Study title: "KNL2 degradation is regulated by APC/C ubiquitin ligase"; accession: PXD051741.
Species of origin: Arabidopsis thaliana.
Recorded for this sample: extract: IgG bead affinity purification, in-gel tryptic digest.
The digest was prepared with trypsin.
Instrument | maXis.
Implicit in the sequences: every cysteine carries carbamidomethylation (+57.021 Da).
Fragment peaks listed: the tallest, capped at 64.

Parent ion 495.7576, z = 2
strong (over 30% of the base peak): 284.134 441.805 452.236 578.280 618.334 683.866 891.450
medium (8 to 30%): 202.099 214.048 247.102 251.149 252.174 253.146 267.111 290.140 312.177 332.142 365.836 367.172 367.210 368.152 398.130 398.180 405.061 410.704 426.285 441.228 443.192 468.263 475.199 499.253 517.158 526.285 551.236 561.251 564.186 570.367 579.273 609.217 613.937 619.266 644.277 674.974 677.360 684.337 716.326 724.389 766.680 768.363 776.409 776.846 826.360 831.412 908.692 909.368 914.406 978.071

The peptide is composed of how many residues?
It contains 8 residues.

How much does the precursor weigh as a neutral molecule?
Multiplying (m/z − 1.00728) by 2 gives a neutral mass of 989.501 Da.

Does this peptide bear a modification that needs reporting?
No, there is none to report.

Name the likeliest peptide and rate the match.
VDVVHEHR (prob. 99%)

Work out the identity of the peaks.
y2+ 312.177
y3+ 441.228
y4-NH3+ 561.251
y4+ 578.280
y5+ 677.360
y6+ 776.409
y7+ 891.450

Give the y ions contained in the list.
y2, y3, y4, y5, y6 and y7.

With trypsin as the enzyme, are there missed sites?
There are none.

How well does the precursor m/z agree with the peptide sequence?
The mass error is -3.7 ppm, as the calculated m/z is 495.7594.